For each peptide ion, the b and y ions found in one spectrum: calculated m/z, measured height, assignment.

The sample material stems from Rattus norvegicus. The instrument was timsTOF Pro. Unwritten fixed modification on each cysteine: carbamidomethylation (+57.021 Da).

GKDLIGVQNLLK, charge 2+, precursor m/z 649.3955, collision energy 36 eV
-----
1) 260.20 : 0.15 "y2+"
2) 301.15 : 0.47 "b3+"
3) 373.28 : 0.10 "y3+"
4) 414.23 : 0.38 "b4+"
5) 487.32 : 0.07 "y4+"
6) 527.32 : 0.31 "b5+"
7) 584.34 : 0.13 "b6+"
8) 615.38 : 0.15 "y5+"
9) 683.41 : 0.12 "b7+"
10) 714.45 : 0.18 "y6+"
11) 771.47 : 1.00 "y7+"
12) 884.56 : 0.41 "y8+"
13) 925.51 : 0.26 "b9+"
14) 997.64 : 0.25 "y9+"
15) 1038.59 : 0.13 "b10+"
16) 1112.67 : 0.21 "y10+"
17) 1151.68 : 0.04 "b11+"
-----

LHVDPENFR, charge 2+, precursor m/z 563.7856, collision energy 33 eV
-----
1) 251.15 : 0.21 "b2+"
2) 322.19 : 0.02 "y2+"
3) 350.22 : 0.09 "b3+"
4) 436.23 : 0.05 "y3+"
5) 465.25 : 0.09 "b4+"
6) 562.30 : 0.01 "b5+"
7) 565.27 : 0.02 "y4+"
8) 662.33 : 1.00 "y5+"
9) 691.34 : 0.01 "b6+"
10) 777.35 : 0.47 "y6+"
11) 805.38 : 0.01 "b7+"
12) 876.42 : 0.66 "y7+"
13) 952.45 : 0.01 "b8+"
14) 1013.48 : 0.02 "y8+"
-----

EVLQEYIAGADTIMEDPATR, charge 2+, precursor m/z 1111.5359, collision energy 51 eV
-----
1) 342.20 : 1.00 "b3+"
2) 444.26 : 0.68 "y4+"
3) 470.26 : 0.40 "b4+"
4) 599.30 : 0.47 "b5+"
5) 688.33 : 0.63 "y6+"
6) 762.37 : 0.51 "b6+"
7) 819.37 : 0.82 "y7+"
8) 875.45 : 0.61 "b7+"
9) 932.45 : 0.51 "y8+"
10) 946.49 : 0.66 "b8+"
11) 1003.51 : 0.29 "b9+"
12) 1033.50 : 0.47 "y9+"
13) 1276.58 : 0.26 "y12+"
14) 1347.62 : 0.49 "y13+"
-----

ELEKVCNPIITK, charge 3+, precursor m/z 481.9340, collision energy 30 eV
-----
1) 248.16 : 0.73 "y2+"
2) 361.24 : 0.70 "y3+"
3) 472.77 : 0.97 "y8++"
4) 474.33 : 1.00 "y4+"
5) 536.81 : 0.46 "y9++"
6) 571.38 : 0.39 "y5+"
7) 599.34 : 0.62 "b5+"
8) 685.42 : 0.30 "y6+"
9) 845.45 : 0.31 "y7+"
10) 873.41 : 0.68 "b7+"
11) 944.52 : 0.84 "y8+"
-----

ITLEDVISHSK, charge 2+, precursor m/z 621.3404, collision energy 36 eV
-----
1) 371.20 : 0.67 "y3+"
2) 571.32 : 0.31 "y5+"
3) 572.29 : 0.32 "b5+"
4) 670.39 : 0.47 "y6+"
5) 785.42 : 0.28 "y7+"
6) 914.46 : 1.00 "y8+"
7) 1027.54 : 0.25 "y9+"
-----

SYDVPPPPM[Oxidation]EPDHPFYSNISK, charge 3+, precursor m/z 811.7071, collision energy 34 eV
-----
1) 251.10 : 0.25 "b2+"
2) 366.13 : 0.60 "b3+"
3) 465.20 : 0.57 "b4+"
4) 562.25 : 0.08 "b5+"
5) 887.91 : 0.13 "y15++"
6) 936.44 : 0.17 "y16++"
7) 955.49 : 0.04 "y8+"
8) 984.96 : 1.00 "y17++"
9) 986.92 : 0.22 "b17++"
10) 1034.50 : 0.15 "y18++"
11) 1092.01 : 0.17 "y19++"
12) 1092.55 : 0.13 "y9+"
-----

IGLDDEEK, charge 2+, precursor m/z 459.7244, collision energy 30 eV
-----
1) 399.22 : 0.13 "b4+"
2) 405.20 : 0.08 "y3+"
3) 520.22 : 0.13 "y4+"
4) 635.25 : 0.48 "y5+"
5) 748.34 : 0.18 "y6+"
6) 805.36 : 1.00 "y7+"
-----

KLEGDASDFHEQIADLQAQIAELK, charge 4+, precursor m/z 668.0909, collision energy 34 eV
-----
1) 371.23 : 0.10 "b3+"
2) 389.24 : 0.24 "y3+"
3) 460.28 : 1.00 "y4+"
4) 507.30 : 0.35 "y9++"
5) 543.28 : 0.35 "b5+"
6) 573.36 : 0.42 "y5+"
7) 614.31 : 0.10 "b6+"
8) 615.28 : 0.22 "b11++"
9) 679.30 : 0.32 "b12++"
10) 701.42 : 0.57 "y6+"
11) 735.85 : 0.57 "b13++"
12) 771.37 : 0.68 "b14++"
13) 772.46 : 0.37 "y7+"
14) 816.37 : 0.23 "b8+"
15) 828.88 : 0.67 "b15++"
16) 885.42 : 0.36 "b16++"
17) 900.51 : 0.17 "y8+"
18) 927.49 : 0.14 "y16++"
19) 949.45 : 0.23 "b17++"
20) 984.97 : 0.26 "b18++"
21) 985.00 : 0.18 "y17++"
22) 1100.50 : 0.07 "b10+"
23) 1128.63 : 0.16 "y10+"
24) 1141.06 : 0.29 "b21++"
25) 1205.58 : 0.20 "b22++"
-----